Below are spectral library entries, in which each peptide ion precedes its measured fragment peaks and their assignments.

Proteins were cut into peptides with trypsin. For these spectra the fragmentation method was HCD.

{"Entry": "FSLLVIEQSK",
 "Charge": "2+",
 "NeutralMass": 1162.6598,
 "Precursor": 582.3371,
 "peakList": {"84.7974": 20, "86.0955": [121, "immonium L/I"], "110.0700": 33, "110.6615": 26, "120.0796": [153, "immonium F"], "129.1012": [65, "y1-H2O"], "136.0754": 62, "147.1115": [39, "y1"], "155.0805": 97, "157.0962": 414, "175.1193": 59, "178.2389": 46, "178.2691": 85, "185.0914": 256, "199.1798": 87, "207.1111": [84, "a2"], "217.0920": 46, "224.1028": 73, "227.1732": 114, "234.1458": [45, "y2"], "235.1090": [73, "b2"], "242.1115": 168, "284.1233": 194, "330.1810": [176, "b3-H2O"], "343.1604": 125, "348.1931": [85, "b3"], "349.1667": 55, "353.1436": 80, "355.2336": 104, "371.1577": 305, "436.1980": 310, "442.1902": 77, "458.1956": 51, "491.2476": [80, "y4"], "530.2448": 125, "539.2548": 720, "549.2789": 153, "565.2624": 52, "572.7266": 51, "573.7620": 166, "604.3285": [240, "y5"], "636.3132": 539, "703.4011": [334, "y6"], "704.3793": 92, "707.3525": 467, "776.3779": 59, "794.3819": 999, "816.4741": 236, "905.4312": 69, "923.4302": 298, "924.3945": 70, "929.5823": [101, "y8"], "962.4300": 83, "980.4450": 977}}
How sure: 0.99

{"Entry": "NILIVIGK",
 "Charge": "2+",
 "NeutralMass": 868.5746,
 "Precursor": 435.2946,
 "peakList": {"84.6750": 23, "86.0953": [274, "immonium L/I"], "88.0386": 44, "110.0696": 36, "120.0798": 42, "129.1009": 62, "136.0726": 26, "141.1027": 40, "147.1125": [57, "y1"], "155.1163": 117, "166.0856": 36, "175.1202": 34, "178.2584": 62, "183.1121": 152, "185.1644": [32, "IV-CO internal"], "186.1228": [49, "y2-H2O"], "199.1807": [66, "IL-CO internal"], "200.1389": [999, "a2"], "204.1337": [230, "y2"], "213.1593": [52, "IV internal"], "227.1745": [176, "IL internal"], "228.1348": [194, "b2"], "279.1734": 32, "307.1599": 28, "317.2195": [295, "y3"], "326.2442": [193, "LIV internal"], "341.2197": [38, "b3"], "383.2673": [85, "IVIG internal"], "411.3311": 36, "416.2899": [196, "y4"], "418.2728": 93, "439.3342": 37, "529.3748": [158, "y5"], "531.3901": 25, "585.4097": 27, "642.4622": [375, "y6"], "700.4581": 28, "757.4565": 60, "765.5266": 67}}
How sure: 0.99

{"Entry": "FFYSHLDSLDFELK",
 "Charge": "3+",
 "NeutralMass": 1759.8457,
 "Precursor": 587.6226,
 "peakList": {"110.0708": [144, "immonium H"], "113.0376": 64, "114.5466": 69, "115.3040": 81, "120.0726": 98, "120.0802": [999, "immonium F"], "129.1019": [234, "y1-H2O"], "130.6142": 80, "136.0752": [331, "immonium Y"], "143.1169": 154, "147.1126": [211, "y1"], "169.0956": 112, "171.1131": 145, "173.2937": 110, "175.1177": 168, "178.2493": 389, "199.1790": 155, "201.1230": [178, "SL internal"], "219.1471": 110, "221.4134": 114, "227.3520": 104, "242.1500": 142, "244.1649": 192, "251.1483": [123, "HL internal"], "260.1971": [223, "y2"], "267.1491": [470, "a2"], "295.1471": [123, "b2"], "301.1882": 210, "302.1872": 140, "312.1466": 108, "378.5636": 132, "536.3060": [156, "y4"], "543.2905": 150, "570.2978": 142, "608.8104": [211, "y10(2+)"], "647.2975": 142, "652.3297": [178, "y11(2+)"], "734.3629": 251, "807.9013": 271, "809.2611": 122, "817.3957": 138, "955.9489": 126, "966.4767": [206, "y8"], "1079.5491": [150, "y9"]}}
How sure: 0.99

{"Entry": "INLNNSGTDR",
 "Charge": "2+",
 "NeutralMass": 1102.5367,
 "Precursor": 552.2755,
 "peakList": {"84.0807": 102, "86.0959": [999, "immonium L/I"], "87.0550": [106, "immonium N"], "115.5780": 76, "127.0024": 78, "128.2502": 72, "129.1016": 333, "130.7579": 71, "136.0753": 97, "143.8234": 76, "147.1129": 163, "158.0913": [90, "y1-NH3"], "175.1178": [305, "y1"], "178.1162": 102, "178.2569": 173, "183.1117": 154, "186.1230": 128, "200.1392": [382, "a2"], "211.1074": [169, "b2-NH3"], "215.1384": 486, "228.1335": [867, "b2"], "243.1332": 360, "253.1286": 186, "341.2170": [92, "b3"], "348.4387": 87, "357.1761": 95, "448.2145": [224, "y4"], "459.7425": 121, "534.2964": 165, "535.2502": [336, "y5"], "542.7859": 91, "543.2905": 145, "573.2855": 88, "596.2519": 105, "647.3358": 230, "649.2902": [349, "y6"], "763.3339": [811, "y7"], "804.4104": 99, "860.4453": 548, "876.4175": [879, "y8"], "917.4677": 119, "931.2732": 85, "956.4201": 82, "973.4276": [129, "y9-NH3"], "989.4831": 293, "990.4723": [496, "y9"], "1001.4280": 230}}
How sure: 0.99

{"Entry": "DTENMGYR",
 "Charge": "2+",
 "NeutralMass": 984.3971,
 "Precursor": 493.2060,
 "peakList": {"80.3725": 80, "84.0439": [90, "immonium E-H2O"], "84.0803": 426, "86.0960": 259, "88.0390": [116, "a1"], "102.0545": [173, "immonium E"], "104.0162": 127, "110.0710": 118, "112.2447": 82, "129.1017": 587, "135.3702": 72, "136.0754": [145, "immonium Y"], "139.6888": 75, "144.0651": 237, "147.1124": 365, "171.0762": 127, "175.1181": [315, "y1"], "178.2516": 207, "189.0864": [628, "a2"], "199.0710": [468, "b2-H2O"], "200.1393": 85, "203.1030": [151, "TE-CO internal"], "217.0815": [435, "b2"], "220.8053": 84, "226.1186": 119, "226.1545": 147, "229.1799": 78, "230.1484": 74, "231.0974": [174, "TE internal"], "244.1661": 141, "245.0755": 137, "248.1613": 103, "258.1458": 95, "259.1092": 78, "264.2110": 78, "300.1211": 83, "304.1259": 90, "328.1129": [170, "b3-H2O"], "330.3063": 83, "338.1835": [224, "y2"], "357.2496": 297, "365.0198": 88, "395.2036": [651, "y3"], "398.6629": 192, "426.6816": 81, "441.6852": 133, "475.2508": 90, "475.6888": 109, "480.1932": 85, "524.7749": 349, "526.2441": [417, "y4"], "560.2945": 207, "582.2491": 186, "582.3968": 413, "623.2565": [104, "y5-NH3"], "628.2707": 111, "640.2866": [999, "y5"], "710.3500": 127, "734.3010": 83, "751.3162": [193, "y6-H2O"], "752.3104": 147, "753.2950": 127, "769.3289": [931, "y6"], "881.3480": 93}}
How sure: 0.99

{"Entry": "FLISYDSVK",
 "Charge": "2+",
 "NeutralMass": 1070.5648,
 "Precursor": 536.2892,
 "peakList": {"84.0807": [36, "immonium K-NH3"], "86.0959": [245, "immonium L/I"], "90.1529": 45, "90.1646": 41, "102.8272": 18, "110.0712": 28, "115.0864": 34, "116.8134": 16, "120.0803": [472, "immonium F"], "129.1022": [73, "y1-H2O"], "130.0857": [40, "y1-NH3"], "136.0742": [69, "immonium Y"], "147.1120": [123, "y1"], "167.0555": 50, "178.2353": 42, "178.2710": 44, "185.1655": 22, "199.1798": 65, "201.1231": [58, "IS internal"], "223.0634": 29, "233.1109": 32, "233.1646": [903, "a2"], "239.0930": 31, "246.1812": [58, "y2"], "261.1596": [438, "b2"], "269.1212": 43, "278.1157": 35, "289.0537": 32, "299.0622": 328, "333.2156": [75, "y3"], "352.1633": 53, "359.0316": 47, "366.1301": [44, "SYD internal"], "400.2372": 120, "413.1638": 47, "415.0369": 85, "416.0554": 25, "423.1960": 61, "448.2405": [56, "y4"], "453.1617": [24, "SYDS internal"], "496.2016": 46, "503.2905": 28, "508.2930": 57, "524.2056": 35, "534.2147": 51, "581.2123": 128, "582.2304": 31, "611.3050": [150, "y5"], "617.3454": 23, "647.3199": 24, "665.3173": 26, "698.3377": [628, "y6"], "702.4151": 62, "779.3980": 37, "793.4136": [49, "y7-H2O"], "799.4807": 35, "811.4204": [999, "y7"], "924.4971": [133, "y8"]}}
How sure: 0.99